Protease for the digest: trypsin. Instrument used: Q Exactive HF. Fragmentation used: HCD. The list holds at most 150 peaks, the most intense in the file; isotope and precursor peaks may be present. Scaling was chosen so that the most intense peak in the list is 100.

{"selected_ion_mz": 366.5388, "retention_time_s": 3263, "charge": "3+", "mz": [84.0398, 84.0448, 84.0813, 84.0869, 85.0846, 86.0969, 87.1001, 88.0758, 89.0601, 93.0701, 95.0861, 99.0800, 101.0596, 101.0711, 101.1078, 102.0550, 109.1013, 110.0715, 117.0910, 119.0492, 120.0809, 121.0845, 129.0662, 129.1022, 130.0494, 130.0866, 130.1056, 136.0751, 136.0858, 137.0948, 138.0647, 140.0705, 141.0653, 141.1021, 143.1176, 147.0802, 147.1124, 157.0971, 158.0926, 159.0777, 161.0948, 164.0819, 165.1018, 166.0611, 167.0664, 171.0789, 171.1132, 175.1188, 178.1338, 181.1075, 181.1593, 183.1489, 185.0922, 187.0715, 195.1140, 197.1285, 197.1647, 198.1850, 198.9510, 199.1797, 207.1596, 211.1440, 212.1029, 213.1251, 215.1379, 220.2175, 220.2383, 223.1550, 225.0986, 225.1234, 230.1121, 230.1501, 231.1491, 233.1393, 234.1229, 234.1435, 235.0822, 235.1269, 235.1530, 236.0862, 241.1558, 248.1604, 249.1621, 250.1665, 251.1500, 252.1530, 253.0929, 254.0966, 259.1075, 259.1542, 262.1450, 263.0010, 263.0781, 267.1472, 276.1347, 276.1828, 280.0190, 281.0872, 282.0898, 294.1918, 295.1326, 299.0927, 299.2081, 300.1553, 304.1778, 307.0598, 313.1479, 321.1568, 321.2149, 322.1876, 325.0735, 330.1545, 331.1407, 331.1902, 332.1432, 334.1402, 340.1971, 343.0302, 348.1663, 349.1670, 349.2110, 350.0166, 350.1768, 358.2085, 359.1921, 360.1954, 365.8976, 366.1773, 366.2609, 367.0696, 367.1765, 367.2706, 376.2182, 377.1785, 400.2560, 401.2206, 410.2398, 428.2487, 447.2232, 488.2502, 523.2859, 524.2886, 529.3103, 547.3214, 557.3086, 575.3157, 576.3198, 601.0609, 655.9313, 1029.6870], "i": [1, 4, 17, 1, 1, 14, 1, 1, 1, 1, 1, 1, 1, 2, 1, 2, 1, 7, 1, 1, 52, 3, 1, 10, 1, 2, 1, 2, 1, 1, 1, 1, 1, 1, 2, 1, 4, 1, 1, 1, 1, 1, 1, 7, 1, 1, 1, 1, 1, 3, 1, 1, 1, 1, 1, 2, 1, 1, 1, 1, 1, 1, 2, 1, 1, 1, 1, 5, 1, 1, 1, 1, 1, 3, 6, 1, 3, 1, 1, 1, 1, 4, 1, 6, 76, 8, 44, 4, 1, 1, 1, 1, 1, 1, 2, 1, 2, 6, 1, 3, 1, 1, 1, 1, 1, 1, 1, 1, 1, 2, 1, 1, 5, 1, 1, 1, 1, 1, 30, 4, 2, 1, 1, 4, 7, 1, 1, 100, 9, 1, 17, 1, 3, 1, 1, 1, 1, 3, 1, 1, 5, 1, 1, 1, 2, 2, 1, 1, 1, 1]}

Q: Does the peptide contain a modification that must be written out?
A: No.

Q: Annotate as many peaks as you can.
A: 120.0809 imm. F, 84.0813 imm. K-NH3, 86.0969 imm. L/I, 129.1022 y1-H2O, 359.1921 y3-NH3, 523.2859 y4, 248.1604 y2, 84.0448 imm. E-H2O, 358.2085 y3-H2O, 147.1124 y1, 121.0845 imm. F isotope, 428.2487 b4, 376.2182 y3, 130.0866 y1-NH3, 575.3157 b5, 101.0711 imm. Q, 557.3086 b5-H2O, 102.0550 imm. E, 547.3214 a5, 400.2560 a4, 524.2886 y4 isotope, 360.1954 y3-NH3 isotope, 141.1021 b3-H2O 2+, 300.1553 int(LGE), 85.0846 imm. K-NH3 isotope, 410.2398 b4-H2O, 101.1078 a1, 230.1501 y2-H2O, 262.1450 y4 2+, 299.2081 b3, 249.1621 y2 isotope, 334.1402 int(GEF), 576.3198 b5 isotope, 447.2232 int(LGEF), 377.1785 int(FQT), 130.1056 y1-H2O isotope, 87.1001 imm. L/I isotope

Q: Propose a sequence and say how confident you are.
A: KLGEFFQTK
Probability correct: 99%
Not ruled out: none found